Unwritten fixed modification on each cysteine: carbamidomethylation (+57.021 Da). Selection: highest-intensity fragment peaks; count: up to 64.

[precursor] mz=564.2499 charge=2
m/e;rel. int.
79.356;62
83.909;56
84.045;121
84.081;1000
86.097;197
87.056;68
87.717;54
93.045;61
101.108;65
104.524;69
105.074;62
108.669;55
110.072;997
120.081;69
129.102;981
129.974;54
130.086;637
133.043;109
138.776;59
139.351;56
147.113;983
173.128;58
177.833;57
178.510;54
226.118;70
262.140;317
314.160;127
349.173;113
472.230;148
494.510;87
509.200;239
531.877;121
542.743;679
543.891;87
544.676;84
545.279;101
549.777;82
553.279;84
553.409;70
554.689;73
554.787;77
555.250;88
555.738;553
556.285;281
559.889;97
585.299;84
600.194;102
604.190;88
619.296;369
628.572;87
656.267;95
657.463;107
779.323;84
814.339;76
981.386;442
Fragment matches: y1 at 147.113, y2 at 262.140, y3 at 349.173, y4 at 509.200, y5 at 656.267, y7 at 814.339, b2 at 314.160, b4 at 472.230, b5 at 619.296, b6 at 779.323, b8 at 981.386, y1-18 at 129.102, y1-17 at 130.086, p-18(2+) at 555.250, p-17(2+) at 555.738, immonium K-17 at 84.081, immonium N at 87.056, immonium K at 101.108, immonium F at 120.081, immonium C(cam) at 133.043
Proposed sequence: [+43.0058]-NRSAFCSDK, 0.99
Modifications: carbamylation on the N-terminus
Share of listed intensity explained: 59%
Bond coverage: 6 of 8
Taxon: Homo sapiens
Precursor neutral mass: 1126.485 Da
Order not fixed by the main ion series: N1-R2, S3-A4

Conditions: Sample organism: Homo sapiens. Conditions of this sample: strain: U2OS; treatment: hydroxyurea; time: 24 h; extract: His10-SUMO-2 conjugate purification (denaturing). enzyme=trypsin. Ion dissociation was performed by HCD.